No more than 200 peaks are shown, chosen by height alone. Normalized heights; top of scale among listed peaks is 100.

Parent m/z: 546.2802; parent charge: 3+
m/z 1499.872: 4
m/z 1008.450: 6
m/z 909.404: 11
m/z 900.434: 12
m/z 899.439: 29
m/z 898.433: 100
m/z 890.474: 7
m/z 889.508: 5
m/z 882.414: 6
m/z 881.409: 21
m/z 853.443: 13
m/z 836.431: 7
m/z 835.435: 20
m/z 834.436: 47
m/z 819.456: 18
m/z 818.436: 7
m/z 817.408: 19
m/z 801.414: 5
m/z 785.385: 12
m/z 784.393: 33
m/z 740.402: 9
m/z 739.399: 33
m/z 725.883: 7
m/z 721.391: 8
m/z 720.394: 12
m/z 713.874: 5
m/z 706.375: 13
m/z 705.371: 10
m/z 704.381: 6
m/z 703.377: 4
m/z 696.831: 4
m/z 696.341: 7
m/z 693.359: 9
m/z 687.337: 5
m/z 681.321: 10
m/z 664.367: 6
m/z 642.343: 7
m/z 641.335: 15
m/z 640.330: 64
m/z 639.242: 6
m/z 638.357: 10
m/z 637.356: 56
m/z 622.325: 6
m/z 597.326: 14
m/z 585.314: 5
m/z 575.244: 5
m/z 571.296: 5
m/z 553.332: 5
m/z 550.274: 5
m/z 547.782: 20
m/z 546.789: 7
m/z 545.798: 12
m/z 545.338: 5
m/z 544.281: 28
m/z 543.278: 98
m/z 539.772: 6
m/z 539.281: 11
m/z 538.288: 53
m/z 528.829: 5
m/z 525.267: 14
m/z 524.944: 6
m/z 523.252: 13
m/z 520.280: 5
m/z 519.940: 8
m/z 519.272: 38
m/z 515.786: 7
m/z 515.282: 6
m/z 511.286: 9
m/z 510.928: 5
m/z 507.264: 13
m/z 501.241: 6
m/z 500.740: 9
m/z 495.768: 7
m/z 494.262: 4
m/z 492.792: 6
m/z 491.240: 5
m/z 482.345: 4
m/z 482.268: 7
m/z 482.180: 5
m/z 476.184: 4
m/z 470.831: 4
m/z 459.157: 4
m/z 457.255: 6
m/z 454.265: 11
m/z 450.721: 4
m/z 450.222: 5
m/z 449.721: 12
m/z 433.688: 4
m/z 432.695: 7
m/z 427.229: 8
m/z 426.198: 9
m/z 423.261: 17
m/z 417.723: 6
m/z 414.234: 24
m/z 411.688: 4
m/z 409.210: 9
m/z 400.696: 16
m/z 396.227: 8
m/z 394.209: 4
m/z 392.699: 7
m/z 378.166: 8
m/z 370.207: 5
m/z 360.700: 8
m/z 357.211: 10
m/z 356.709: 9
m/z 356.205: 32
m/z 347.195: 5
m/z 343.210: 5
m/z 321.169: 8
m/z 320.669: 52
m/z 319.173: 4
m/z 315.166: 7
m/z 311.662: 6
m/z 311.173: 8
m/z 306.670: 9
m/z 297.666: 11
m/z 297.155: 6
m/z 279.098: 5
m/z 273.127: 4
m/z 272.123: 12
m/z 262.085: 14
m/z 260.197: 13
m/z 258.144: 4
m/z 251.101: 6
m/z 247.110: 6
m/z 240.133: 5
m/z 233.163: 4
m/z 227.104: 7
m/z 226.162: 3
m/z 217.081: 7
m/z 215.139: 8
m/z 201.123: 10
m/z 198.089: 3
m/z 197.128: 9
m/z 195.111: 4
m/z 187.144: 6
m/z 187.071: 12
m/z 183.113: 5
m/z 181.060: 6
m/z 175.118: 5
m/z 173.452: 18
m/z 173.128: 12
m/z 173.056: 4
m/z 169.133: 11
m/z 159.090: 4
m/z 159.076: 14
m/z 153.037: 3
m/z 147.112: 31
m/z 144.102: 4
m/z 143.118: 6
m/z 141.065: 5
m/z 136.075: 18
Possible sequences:
* GEKVEPVNM[+15.9949]VDYIK | 99%
Mass error: +0.6 ppm; Intensity explained: 61%; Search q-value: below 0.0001; Neutral mass: 1635.819 Da
Marked peaks: immonium Y at 136.075 | y1 at 147.112 | a2 at 159.076 | int. PV-CO at 169.133 | b2 at 187.071 | int. PV at 197.128 | int. EP at 227.104 | int. EK-H2O at 240.133 | int. M[+15.9949]V at 247.110 | int. DY-CO at 251.101 | int. EK at 258.144 | y2 at 260.197 | int. NM[+15.9949] at 262.085 | int. DY at 279.098 | b3-H2O at 297.155 | int. PVN at 311.173 | b6-H2O++ at 311.662 | b3 at 315.166 | b6++ at 320.669 | b6++ iso1 at 321.169 | int. EKV at 357.211 | y6-CH4SO++ at 360.700 | b7++ at 370.207 | int. VDY at 378.166 | y6++ at 392.699 | b4-H2O at 396.227 | b4 at 414.234 | y7-CH4SO++ at 417.723 | y3 at 423.261 | b8++ at 427.229 | y7++ at 449.721 | y7++ iso1 at 450.222 | y7++ iso2 at 450.721 | int. KVEP at 454.265 | int. NM[+15.9949]VD at 476.184 | b9++ at 500.740 | b9++ iso1 at 501.241 | a5 at 515.282 | y4-H2O at 520.280 | precursor-CH4SO+++ at 524.944 | b5-H2O at 525.267 | y4 at 538.288 | b5 at 543.278 | b5 iso1 at 544.281 | b10++ at 550.274 | b6-H2O at 622.325 | y5 at 637.356 | y5 iso1 at 638.357 | b6 at 640.330 | b6 iso1 at 641.335 | b6 iso2 at 642.343 | y6-CH4SO at 720.394 | y12++ at 725.883 | b7 at 739.399 | b7 iso1 at 740.402 | y6 at 784.393 | y7-CH4SO at 834.436 | y7-CH4SO iso1 at 835.435 | y7-CH4SO iso2 at 836.431 | b8 at 853.443 | y7-NH3 at 881.409 | y7-NH3 iso1 at 882.414 | y7 at 898.433 | y7 iso1 at 899.439

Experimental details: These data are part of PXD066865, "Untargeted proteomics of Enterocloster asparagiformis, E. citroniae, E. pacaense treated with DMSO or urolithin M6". Experimental condition: material: cell lysate; treatment: vehicle (DMSO); time: 4 h. Digestion protease: trypsin. Source instrument: Orbitrap Fusion.